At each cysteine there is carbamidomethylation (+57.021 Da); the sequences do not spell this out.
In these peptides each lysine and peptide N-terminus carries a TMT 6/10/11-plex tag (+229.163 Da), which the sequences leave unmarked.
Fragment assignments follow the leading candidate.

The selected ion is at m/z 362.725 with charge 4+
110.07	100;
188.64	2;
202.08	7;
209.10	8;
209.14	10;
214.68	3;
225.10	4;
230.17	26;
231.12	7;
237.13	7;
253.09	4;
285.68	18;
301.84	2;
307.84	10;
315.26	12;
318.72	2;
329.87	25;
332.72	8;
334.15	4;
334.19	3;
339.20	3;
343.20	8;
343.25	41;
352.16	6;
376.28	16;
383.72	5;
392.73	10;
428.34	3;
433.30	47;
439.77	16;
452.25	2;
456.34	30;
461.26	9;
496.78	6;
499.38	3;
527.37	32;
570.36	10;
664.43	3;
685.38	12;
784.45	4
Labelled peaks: 110.07 [immonium H]; 188.64 [y1^2]; 209.10 [int AH]; 209.14 [int HV-28]; 225.10 [int DH-28]; 230.17 [cleaved tag]; 237.13 [int HV]; 253.09 [int DH]; 285.68 [y3^2]; 307.84 [y6^3]; 315.26 [a1]; 332.72 [b4^2]; 334.19 [y4-18^2]; 339.20 [b7^3]; 343.20 [y4^2]; 343.25 [b1]; 352.16 [int HVD]; 376.28 [y1]; 383.72 [y5-18^2]; 392.73 [y5^2]; 428.34 [a2]; 433.30 [y2]; 439.77 [b6^2]; 452.25 [y6-18^2]; 456.34 [b2]; 461.26 [y6^2]; 496.78 [y7^2]; 499.38 [a3]; 527.37 [b3]; 570.36 [y3]; 664.43 [b4]; 685.38 [y4]; 784.45 [y5]
Likeliest peptide: IIAHVDHGK
ID confidence: 0.99
Modified residues: only the fixed ones
Calculated monoisotopic mass: 1446.8713 Da
Backbone bonds with an ion: 8 of 8
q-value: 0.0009
Precursor neutral mass: 1446.871 Da
Peptide ends: one end was not made by the enzyme
Residues the ladder does not order: none

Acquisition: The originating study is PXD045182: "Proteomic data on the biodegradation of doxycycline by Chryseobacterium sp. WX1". The sample material stems from Chryseobacterium sp. P567. Conditions of this sample: strain: WX1; material: cells; time: 24 h; medium: doxycycline degradation medium. The peptides result from digestion with trypsin. Acquisition: HCD on Orbitrap Exploris 480.